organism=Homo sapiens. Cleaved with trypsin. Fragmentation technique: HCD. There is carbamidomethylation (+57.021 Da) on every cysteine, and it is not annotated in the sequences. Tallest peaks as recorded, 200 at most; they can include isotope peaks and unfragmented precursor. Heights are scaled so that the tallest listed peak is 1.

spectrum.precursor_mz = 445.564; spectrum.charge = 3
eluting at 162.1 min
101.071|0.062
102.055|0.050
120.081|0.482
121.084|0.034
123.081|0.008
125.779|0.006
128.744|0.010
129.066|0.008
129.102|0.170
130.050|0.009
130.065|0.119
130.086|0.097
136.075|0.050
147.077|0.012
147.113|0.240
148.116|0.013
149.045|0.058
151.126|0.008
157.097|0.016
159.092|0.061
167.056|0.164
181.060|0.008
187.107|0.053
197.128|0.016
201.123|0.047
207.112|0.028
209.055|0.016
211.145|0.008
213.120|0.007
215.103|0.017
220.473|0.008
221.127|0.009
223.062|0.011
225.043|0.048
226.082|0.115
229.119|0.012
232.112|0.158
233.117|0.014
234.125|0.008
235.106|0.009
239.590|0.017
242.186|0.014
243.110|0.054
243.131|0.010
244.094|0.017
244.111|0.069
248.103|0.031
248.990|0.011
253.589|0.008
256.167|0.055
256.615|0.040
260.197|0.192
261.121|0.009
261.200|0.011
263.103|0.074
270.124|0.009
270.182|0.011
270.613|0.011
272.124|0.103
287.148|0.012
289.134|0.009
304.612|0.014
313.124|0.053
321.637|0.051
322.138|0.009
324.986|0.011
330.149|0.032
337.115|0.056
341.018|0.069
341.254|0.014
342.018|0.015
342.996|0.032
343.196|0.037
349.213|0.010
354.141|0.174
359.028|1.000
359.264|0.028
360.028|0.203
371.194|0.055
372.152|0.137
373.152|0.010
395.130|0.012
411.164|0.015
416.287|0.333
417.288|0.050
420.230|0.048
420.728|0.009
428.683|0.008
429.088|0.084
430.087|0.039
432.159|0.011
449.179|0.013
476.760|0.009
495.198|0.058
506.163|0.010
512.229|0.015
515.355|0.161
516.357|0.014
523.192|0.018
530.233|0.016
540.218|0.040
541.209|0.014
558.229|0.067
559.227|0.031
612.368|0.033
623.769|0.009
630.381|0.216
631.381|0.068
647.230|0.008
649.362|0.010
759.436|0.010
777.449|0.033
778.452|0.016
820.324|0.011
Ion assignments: 101.071 = immonium Q | 102.055 = a1 | 120.081 = immonium F | 121.084 = immonium F M+1 | 129.102 = y1-H2O | 130.086 = y1-NH3 | 147.113 = y1 | 148.116 = y1 M+1 | 157.097 = internal VG | 159.092 = immonium W | 187.107 = internal DV-CO | 215.103 = internal DV | 226.082 = b2-H2O | 235.106 = internal FD-CO | 242.186 = y2-H2O | 243.110 = internal NQ | 244.094 = b2 | 256.167 = internal VGV | 260.197 = y2 | 261.200 = y2 M+1 | 263.103 = internal FD | 270.182 = internal GVI | 272.124 = internal DVG | 341.254 = y3-H2O | 354.141 = b3-H2O | 359.264 = y3 | 371.194 = internal DVGV | 372.152 = b3 | 373.152 = b3 M+1 | 416.287 = y4 | 417.288 = y4 M+1 | 449.179 = internal WFD | 515.355 = y5 | 516.357 = y5 M+1 | 530.233 = a4 | 540.218 = b4-H2O | 541.209 = b4-NH3 | 558.229 = b4 | 612.368 = y6-H2O | 630.381 = y6 | 631.381 = y6 M+1 | 759.436 = y7-H2O | 777.449 = y7 | 778.452 = y7 M+1 | 820.324 = b6
Proposed peptide: ENQWFDVGVIK - 0.99
Chemical formula: C62H91N15O18
Calculated monoisotopic mass: 1333.6667 Da
Share of listed intensity explained: 53%
Protein: Host cell factor 1 (HCFC1, P51610)
Location: 1809-1819
Species: Homo sapiens
Order not shown by the fragments: E1-N2